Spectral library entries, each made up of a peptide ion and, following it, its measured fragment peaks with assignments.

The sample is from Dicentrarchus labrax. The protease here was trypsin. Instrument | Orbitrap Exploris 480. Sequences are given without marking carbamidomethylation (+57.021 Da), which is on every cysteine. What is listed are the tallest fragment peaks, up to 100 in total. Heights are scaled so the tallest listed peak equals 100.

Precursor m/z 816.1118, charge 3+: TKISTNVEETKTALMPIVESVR
799.468	100.0 [y7]
129.102	94.5
833.383	84.4
230.150	42.2 [b2]
930.506	32.5 [y8]
1109.100	29.5 [y20²⁺]
1215.678	28.4 [y11]
1043.588	27.3 [y9]
417.195	25.3
1052.559	22.9 [y19²⁺]
228.135	19.6
343.234	18.9 [b3]
1114.627	18.0 [y10]
616.274	16.6
221.129	15.8
687.313	15.0
946.500	12.3
607.285	11.8
400.238	11.6 [y7²⁺]
847.428	11.2
342.177	10.8
1046.496	9.9
932.481	9.8
589.332	9.1 [y5]
200.139	8.5
249.124	8.4
1060.540	8.3
1103.563	7.7 [b10]
702.397	7.4
212.139	7.4 [b2-H2O]
807.437	7.4
346.209	7.3
530.776	7.3
186.124	7.2
669.318	7.0
147.077	7.0
700.879	7.0
270.181	6.9
227.103	6.5
488.178	6.4
744.430	6.3 [b7]
214.118	6.3
506.241	6.2
929.481	6.0
644.342	5.9
1173.619	5.9
758.911	5.9 [b14²⁺]
120.081	5.8
736.330	5.7
1002.515	5.7 [b9]
1288.673	5.7
325.224	5.5 [b3-H2O]
1343.772	5.4 [y12]
873.458	5.4 [b8]
1242.533	5.3
1174.606	5.2
175.119	5.2 [y1]
1287.670	5.1
1009.048	5.1 [y18²⁺]
587.817	5.0
361.219	5.0 [y3]
734.346	5.0
587.317	4.8
289.133	4.8
1444.805	4.8 [y13]
1159.584	4.6
286.176	4.6 [TAL internal]
1100.580	4.6 [y20-NH3²⁺]
958.511	4.5 [y17²⁺]
390.182	4.5
262.088	4.5
668.371	4.3
185.128	4.3
441.250	4.3 [MPIV internal]
130.051	4.1
693.370	4.1 [b13-H2O²⁺]
424.224	4.0
262.121	3.9
608.301	3.9
759.422	3.9
645.358	3.9 [b6]
1085.570	3.9
147.114	3.8
1156.622	3.8
1157.610	3.8
183.151	3.8
824.947	3.8
635.838	3.7
1120.612	3.7
1702.952	3.7
786.948	3.6
1003.536	3.6
1273.652	3.6
410.229	3.6
812.429	3.5
959.024	3.5
1355.643	3.4
824.451	3.4
692.376	3.4
1445.837	3.4
Match confidence: confident, 99%

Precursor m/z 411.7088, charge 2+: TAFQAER
650.325	100.0 [y5]
145.097	93.8 [a2]
120.081	58.9 [imm(F)]
503.257	45.6 [y4]
173.092	41.1 [b2]
375.198	37.9 [y3]
175.119	21.3 [y1]
721.362	16.8 [y6]
486.232	12.7 [y4-NH3]
276.134	10.7 [FQ internal]
165.102	10.7
325.667	7.8 [y5²⁺]
579.363	7.7
191.117	6.4 [AF-CO internal]
129.102	6.2
485.245	6.2 [y4-H2O]
215.139	5.9
466.276	5.5
317.153	5.2 [y5-NH3²⁺]
304.161	4.9 [y2]
358.175	4.7 [y3-NH3]
400.267	4.1
615.283	4.1
136.076	3.9
402.246	3.6
243.127	3.6 [y4-H2O²⁺]
197.128	3.6
185.165	3.4
303.214	3.0
302.149	2.9 [b3-H2O]
633.299	2.7 [y5-NH3]
219.113	2.6 [AF internal]
347.170	2.6 [AFQ internal]
287.134	2.6 [y2-NH3]
252.132	2.5 [y4²⁺]
259.109	2.3
275.139	2.2
272.171	2.0
290.187	1.9
158.092	1.8 [y1-NH3]
320.158	1.7 [b3]
512.321	1.6
129.065	1.5
147.113	1.4
340.161	1.3
468.219	1.2
269.123	1.2
704.337	1.2 [y6-NH3]
757.433	1.2
130.086	1.2
467.273	1.1
258.123	1.1
155.081	1.1 [b2-H2O]
127.087	1.1
308.149	1.1
308.645	1.0
723.361	1.0
Match confidence: confident, 99%